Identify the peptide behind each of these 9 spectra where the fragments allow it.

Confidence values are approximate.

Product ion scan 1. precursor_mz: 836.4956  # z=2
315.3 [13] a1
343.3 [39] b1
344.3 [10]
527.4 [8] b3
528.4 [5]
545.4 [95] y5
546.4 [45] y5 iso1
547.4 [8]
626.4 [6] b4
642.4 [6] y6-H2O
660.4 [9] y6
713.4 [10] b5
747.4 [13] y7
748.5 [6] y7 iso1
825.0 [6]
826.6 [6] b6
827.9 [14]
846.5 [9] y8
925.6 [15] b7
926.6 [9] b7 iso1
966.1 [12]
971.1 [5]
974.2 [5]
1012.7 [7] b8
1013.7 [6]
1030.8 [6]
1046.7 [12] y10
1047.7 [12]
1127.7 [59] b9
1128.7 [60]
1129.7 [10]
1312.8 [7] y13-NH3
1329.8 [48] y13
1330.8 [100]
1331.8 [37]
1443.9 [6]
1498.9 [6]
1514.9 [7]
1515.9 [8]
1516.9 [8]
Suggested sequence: [TMT6plex]-LPSVSIVSN[Deamidated]GSLIR (high, 99%)
Calculated mass: 1670.9770 Da | Bonds covered: 8 of 13 | Species: Homo sapiens | Measured neutral mass: 1670.977 Da

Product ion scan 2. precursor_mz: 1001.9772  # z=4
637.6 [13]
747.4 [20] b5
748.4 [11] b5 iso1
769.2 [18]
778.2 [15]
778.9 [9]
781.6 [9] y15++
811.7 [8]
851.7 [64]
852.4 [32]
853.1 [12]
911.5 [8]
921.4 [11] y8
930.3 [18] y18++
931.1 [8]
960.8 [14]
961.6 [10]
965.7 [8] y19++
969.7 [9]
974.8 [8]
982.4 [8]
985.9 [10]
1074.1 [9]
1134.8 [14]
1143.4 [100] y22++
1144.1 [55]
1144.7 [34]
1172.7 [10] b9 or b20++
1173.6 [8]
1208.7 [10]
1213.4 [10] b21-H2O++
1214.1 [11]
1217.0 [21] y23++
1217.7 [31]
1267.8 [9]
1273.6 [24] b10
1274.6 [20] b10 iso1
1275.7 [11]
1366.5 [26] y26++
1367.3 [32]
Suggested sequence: [TMT6plex]-GSPEFPAQETPTTFPEEAPTVSPAVAQSNSSEEEAR picked at isotope +1 (medium, 65%) or [TMT6plex]-GSPEFPAQETPTTFPEEAPTVSPAVAQ[Deamidated]SNSSEEEAR (very low, 10%) or [TMT6plex]-GSPEFPAQETPTTFPEEAPTVSPAVAQSN[Deamidated]SSEEEAR (very low, 10%) or none of these (very low, 15%)
Species: Homo sapiens | Measured neutral mass: 4003.880 Da (M+1 peak)

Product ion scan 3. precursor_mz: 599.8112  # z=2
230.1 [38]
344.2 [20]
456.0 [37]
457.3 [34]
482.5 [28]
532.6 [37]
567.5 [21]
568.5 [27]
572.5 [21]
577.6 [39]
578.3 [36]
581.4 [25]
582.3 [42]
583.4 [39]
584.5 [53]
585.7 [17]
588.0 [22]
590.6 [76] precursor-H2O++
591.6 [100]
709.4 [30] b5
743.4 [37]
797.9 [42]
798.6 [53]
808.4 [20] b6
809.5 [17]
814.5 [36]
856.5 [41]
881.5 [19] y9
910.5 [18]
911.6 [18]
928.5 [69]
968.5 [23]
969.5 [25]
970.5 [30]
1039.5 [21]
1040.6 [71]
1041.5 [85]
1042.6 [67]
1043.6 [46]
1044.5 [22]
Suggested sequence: [TMT6plex]-SSSMSVTGGR picked at isotope +1 (low, 55%) or none of these (low, 45%)
Measured neutral mass: 1197.608 Da (M+1 peak)

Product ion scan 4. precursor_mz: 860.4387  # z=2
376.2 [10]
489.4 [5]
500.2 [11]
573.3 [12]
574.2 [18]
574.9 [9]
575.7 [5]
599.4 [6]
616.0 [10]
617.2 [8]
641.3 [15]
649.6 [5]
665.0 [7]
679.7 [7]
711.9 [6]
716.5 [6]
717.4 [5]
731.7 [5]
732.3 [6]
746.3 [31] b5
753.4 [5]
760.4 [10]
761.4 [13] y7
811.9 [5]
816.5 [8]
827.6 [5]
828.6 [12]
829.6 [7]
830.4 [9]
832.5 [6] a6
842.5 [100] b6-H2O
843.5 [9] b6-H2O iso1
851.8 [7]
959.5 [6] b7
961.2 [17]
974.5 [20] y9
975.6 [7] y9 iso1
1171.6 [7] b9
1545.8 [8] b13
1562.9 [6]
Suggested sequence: [TMT6plex]-EQGSN[Deamidated]NVIVTSADR (low, 60%) or none of these (low, 40%)
Measured neutral mass: 1718.863 Da

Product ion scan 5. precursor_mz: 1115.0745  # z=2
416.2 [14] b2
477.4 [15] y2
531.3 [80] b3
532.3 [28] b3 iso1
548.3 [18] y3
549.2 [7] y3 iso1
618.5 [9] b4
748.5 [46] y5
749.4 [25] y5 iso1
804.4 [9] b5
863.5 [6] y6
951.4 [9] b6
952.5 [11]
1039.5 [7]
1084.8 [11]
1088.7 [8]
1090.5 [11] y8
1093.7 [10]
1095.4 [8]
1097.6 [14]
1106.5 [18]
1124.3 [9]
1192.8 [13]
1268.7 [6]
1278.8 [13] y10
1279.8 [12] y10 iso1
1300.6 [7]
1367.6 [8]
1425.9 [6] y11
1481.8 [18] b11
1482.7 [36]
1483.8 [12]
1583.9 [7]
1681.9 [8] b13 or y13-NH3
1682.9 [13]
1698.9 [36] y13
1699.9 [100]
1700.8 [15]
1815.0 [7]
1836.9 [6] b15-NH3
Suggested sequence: [TMT6plex]-GEN[Deamidated]SWFSTQVDTVATK[TMT6plex] (high, 98%)
Calculated mass: 2228.1367 Da | Bonds covered: 10 of 15 | Species: Homo sapiens | Measured neutral mass: 2228.134 Da

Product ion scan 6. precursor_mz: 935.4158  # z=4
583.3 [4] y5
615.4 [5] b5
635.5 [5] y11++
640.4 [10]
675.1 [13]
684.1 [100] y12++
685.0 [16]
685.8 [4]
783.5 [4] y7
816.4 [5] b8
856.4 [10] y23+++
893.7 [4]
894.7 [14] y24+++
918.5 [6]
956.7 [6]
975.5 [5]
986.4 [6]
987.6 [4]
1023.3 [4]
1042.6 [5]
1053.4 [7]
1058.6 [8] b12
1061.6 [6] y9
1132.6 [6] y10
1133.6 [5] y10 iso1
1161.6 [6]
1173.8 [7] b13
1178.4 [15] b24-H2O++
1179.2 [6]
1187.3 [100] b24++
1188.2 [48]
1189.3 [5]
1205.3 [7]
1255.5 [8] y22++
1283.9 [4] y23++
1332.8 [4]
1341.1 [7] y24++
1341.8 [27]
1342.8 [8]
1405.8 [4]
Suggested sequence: [TMT6plex]-GSGPSGGSGGGAN[Deamidated]GTSFSYTFHGDPHAMFAEFFGGR (low, 55%) or none of these (low, 45%)
Measured neutral mass: 3737.634 Da

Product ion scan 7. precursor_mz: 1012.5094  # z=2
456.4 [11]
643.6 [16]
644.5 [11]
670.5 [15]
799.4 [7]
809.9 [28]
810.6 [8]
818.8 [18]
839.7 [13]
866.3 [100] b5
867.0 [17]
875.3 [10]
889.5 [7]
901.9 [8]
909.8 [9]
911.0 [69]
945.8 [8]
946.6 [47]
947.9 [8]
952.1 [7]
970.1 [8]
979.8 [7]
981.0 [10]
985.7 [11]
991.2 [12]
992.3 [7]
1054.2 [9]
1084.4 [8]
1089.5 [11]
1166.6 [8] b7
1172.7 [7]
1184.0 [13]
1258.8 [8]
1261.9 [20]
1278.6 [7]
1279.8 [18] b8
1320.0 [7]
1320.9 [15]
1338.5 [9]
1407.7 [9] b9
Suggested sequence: [TMT6plex]-VC[Carbamidomethyl]N[Deamidated]YVNWIQQTIAAN (medium, 75%) or [TMT6plex]-VC[Carbamidomethyl]NYVN[Deamidated]WIQQTIAAN (very low, 5%) or none of these (very low, 20%)
Measured neutral mass: 2023.004 Da

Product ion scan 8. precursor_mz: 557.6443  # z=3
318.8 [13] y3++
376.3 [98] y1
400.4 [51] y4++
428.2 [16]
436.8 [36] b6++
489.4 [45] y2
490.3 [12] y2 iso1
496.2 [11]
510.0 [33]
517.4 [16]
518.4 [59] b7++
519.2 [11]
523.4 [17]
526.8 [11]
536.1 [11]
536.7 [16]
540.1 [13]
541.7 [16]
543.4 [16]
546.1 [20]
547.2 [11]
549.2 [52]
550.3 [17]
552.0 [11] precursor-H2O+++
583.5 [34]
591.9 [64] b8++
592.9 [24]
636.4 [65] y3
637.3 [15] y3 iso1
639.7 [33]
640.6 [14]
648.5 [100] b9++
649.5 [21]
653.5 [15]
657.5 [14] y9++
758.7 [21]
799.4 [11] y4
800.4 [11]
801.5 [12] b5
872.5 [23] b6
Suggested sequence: K[TMT6plex]DVDNAYM[Oxidation]IK[TMT6plex] (fairly high, 85%) or [TMT6plex]-KDVDNAYM[Oxidation]IK[TMT6plex] (very low, 10%)
Calculated mass: 1669.9115 Da | Bonds covered: 6 of 9 | Species: Homo sapiens | Measured neutral mass: 1669.911 Da

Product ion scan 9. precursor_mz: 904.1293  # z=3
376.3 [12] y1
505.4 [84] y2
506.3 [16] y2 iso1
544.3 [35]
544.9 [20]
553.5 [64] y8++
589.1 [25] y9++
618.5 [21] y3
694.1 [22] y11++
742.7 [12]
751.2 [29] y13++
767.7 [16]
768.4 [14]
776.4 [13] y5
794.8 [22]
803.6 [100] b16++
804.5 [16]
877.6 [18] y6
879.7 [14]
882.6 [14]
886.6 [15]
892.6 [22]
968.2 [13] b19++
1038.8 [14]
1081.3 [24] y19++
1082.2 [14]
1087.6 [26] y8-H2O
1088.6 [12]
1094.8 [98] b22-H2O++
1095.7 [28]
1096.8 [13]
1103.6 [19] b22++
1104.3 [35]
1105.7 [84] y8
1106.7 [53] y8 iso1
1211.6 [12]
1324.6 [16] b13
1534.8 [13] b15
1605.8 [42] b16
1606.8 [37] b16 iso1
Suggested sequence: YLSSVSSQETQGGPLAPMTGTIEK[TMT6plex] (fairly high, 90%)
Calculated mass: 2709.3734 Da | Bonds covered: 10 of 23 | Species: Homo sapiens | Measured neutral mass: 2709.366 Da

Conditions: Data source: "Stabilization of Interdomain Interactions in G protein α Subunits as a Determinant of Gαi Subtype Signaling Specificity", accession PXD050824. Derived from Homo sapiens. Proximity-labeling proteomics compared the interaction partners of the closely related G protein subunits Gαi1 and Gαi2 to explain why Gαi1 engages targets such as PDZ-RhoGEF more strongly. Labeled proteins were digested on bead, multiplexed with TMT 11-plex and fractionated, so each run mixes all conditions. The sample was digested using trypsin. Note that the data were acquired on Orbitrap Fusion with CID fragmentation. Low-resolution MS/MS; allow 0.5 m/z on fragment masses.